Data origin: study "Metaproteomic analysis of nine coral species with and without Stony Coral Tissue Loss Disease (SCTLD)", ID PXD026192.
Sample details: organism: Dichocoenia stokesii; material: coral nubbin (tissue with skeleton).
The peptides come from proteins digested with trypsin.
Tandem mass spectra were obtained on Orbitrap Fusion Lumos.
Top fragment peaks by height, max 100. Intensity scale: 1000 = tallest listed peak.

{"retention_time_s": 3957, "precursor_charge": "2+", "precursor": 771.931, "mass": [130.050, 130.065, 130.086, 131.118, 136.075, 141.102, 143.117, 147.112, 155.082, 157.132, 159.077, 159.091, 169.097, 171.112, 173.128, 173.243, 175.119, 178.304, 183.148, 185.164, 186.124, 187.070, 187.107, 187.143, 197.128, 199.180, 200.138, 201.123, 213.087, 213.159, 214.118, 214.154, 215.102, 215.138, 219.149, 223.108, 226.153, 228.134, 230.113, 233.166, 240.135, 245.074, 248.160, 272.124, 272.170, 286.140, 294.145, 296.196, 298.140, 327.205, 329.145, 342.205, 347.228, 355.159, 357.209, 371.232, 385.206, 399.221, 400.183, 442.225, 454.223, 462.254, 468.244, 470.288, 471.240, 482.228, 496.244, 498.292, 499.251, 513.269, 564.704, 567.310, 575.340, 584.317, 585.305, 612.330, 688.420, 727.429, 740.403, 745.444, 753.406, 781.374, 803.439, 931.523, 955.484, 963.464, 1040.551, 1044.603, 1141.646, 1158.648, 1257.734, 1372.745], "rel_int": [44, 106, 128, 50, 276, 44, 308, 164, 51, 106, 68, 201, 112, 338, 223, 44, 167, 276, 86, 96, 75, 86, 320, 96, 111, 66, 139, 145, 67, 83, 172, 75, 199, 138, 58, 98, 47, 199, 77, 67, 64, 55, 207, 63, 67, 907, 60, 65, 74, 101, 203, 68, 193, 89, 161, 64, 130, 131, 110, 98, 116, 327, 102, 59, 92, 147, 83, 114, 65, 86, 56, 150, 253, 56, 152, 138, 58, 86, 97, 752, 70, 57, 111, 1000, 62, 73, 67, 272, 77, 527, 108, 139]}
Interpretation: VADVNLWGLIDVTK
Probability correct: 0.99
Close rivals: nothing close
Modified residues: none | Formula: C71H115N17O21 | Calculated mass: 1541.8453 Da | Intensity explained: 62% | Neutral mass: 1541.847 Da
Ions assigned: y1-NH3 at 130.09, a2 at 143.12, y1 at 147.11, int AD-CO at 159.08, immonium W at 159.09, b2 at 171.11, int VT-CO at 173.13, int VN-CO at 186.12, int AD at 187.07, int DV-CO at 187.11, int NL-CO at 200.14, int VT at 201.12, int VN at 214.12, int DV at 215.10, int NL at 228.13, y2 at 248.16, b3 at 286.14, int VNL at 327.21, int DVN at 329.15, y3 at 347.23, b4 at 385.21, int GLID at 399.22, int ADVN at 400.18, y4 at 462.25, b5-NH3 at 482.23, b5 at 499.25, y5 at 575.34, b6 at 612.33, y6 at 688.42, y7-H2O at 727.43, y7 at 745.44, y8 at 931.52, y9 at 1044.60, y10 at 1158.65, y12 at 1372.75